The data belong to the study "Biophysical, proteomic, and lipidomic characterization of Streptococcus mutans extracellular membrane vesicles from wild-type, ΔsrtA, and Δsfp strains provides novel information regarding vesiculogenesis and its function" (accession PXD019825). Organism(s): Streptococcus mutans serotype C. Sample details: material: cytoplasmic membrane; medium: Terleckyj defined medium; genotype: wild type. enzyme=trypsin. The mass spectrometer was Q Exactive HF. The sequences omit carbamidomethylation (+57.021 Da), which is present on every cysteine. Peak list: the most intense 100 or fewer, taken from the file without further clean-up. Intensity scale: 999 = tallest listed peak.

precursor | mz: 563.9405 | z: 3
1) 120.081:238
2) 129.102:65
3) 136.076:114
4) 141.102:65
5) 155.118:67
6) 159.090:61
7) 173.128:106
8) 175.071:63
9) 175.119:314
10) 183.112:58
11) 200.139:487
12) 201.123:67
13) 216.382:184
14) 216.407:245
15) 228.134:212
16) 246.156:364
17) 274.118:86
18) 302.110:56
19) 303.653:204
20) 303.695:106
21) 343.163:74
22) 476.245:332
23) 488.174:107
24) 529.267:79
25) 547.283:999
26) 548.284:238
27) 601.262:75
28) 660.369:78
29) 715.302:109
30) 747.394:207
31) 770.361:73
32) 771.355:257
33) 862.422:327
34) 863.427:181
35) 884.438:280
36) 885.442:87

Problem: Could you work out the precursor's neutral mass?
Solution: 1688.800 Da. Working: subtract the proton mass 1.00728 from the m/z, then multiply by 3.

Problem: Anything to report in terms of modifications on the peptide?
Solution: No, none.

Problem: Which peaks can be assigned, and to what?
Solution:
175.119	y1 +R
246.156	y2 +A
476.245	y4 +TE
547.283	y5 +A
660.369	y6 +I
747.394	y7 +S
862.422	y8 +D
228.134	b2 +NI
343.163	b3 +D
715.302	b6 +WDA
529.267	y5-H2O
200.139	a2
173.128	SI-CO internal
183.112	SI-H2O internal
201.123	SI internal
488.174	DWDA internal
159.090	Imm-W
548.284	y5 iso1
863.427	y8 iso1

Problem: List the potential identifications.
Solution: NIDWDAIDSIATEAR
Confidence: 99%